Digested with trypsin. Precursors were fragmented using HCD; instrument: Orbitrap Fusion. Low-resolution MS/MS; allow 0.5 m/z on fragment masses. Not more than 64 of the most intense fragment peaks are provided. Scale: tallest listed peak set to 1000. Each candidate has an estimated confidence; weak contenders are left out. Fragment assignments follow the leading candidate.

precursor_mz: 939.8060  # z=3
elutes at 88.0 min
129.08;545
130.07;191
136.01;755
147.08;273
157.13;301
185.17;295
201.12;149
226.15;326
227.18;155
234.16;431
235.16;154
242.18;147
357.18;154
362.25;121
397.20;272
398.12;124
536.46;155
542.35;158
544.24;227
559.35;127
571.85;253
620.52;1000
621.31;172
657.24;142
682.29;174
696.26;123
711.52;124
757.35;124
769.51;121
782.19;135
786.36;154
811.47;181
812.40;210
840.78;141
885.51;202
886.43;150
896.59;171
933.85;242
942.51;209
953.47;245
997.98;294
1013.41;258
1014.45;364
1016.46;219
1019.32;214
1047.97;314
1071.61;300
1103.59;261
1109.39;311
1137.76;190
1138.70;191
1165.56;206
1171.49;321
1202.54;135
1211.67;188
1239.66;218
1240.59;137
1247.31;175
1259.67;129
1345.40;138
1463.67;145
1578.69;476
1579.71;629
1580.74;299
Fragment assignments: no ion series assigned
Plausible peptides: none found
Neutral mass: 2816.396 Da